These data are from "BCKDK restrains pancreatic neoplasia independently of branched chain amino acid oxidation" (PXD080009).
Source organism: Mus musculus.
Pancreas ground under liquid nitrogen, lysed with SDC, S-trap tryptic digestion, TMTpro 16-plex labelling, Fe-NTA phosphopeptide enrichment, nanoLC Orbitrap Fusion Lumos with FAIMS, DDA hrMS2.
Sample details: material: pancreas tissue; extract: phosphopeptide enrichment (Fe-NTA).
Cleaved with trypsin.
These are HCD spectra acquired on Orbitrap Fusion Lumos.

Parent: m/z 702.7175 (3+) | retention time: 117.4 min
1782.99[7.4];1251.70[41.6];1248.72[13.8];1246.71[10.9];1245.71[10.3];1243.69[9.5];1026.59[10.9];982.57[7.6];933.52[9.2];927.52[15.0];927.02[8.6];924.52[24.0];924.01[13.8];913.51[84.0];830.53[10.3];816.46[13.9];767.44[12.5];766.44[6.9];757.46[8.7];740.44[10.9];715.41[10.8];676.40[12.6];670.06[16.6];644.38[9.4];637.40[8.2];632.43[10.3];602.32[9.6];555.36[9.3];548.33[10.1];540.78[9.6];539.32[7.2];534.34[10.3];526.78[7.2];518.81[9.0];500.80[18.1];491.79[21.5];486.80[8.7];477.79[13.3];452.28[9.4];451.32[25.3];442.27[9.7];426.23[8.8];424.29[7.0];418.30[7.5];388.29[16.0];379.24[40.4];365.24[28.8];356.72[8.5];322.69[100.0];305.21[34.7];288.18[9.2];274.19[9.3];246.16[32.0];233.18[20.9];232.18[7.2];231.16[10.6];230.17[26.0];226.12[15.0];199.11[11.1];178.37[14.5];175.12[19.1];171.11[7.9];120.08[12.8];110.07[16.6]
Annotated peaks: 171.11: int(PT-CO), 175.12: y1+, 199.11: int(PT), 226.12: int(PQ), 231.16: b1++, 246.16: y2+, 288.18: b2++, 305.21: intact tag, 322.69: b3-H3PO4++, 379.24: b4-H3PO4++, 426.23: int(PTLN), 452.28: int(LPQI), 491.79: b6-H3PO4++, 539.32: int(PTLNL), 540.78: b6++, 548.33: b7-H3PO4++, 602.32: y5+, 644.38: b3-H3PO4+, 670.06: p-H3PO4+++, 715.41: y6+, 757.46: b4-H3PO4+, 816.46: y7+, 913.51: y8+, 982.57: b6-H3PO4+, 1026.59: y9+, 1251.70: y11+
Assignment: [+304.2071]-RNS[+79.9663]LPQIPTLNLEAR 99%
Molecular formula: C82[13C]7H154N25[15N]2O29P
Calculated monoisotopic mass: 2105.1319 Da
Precursor mass error: -0.6 ppm
Matched intensity: 54%
Backbone bonds with an ion: 10 of 14
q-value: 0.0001
From protein: Protein-tyrosine kinase 2-beta (Ptk2b, Q9QVP9)
Taxon: Mus musculus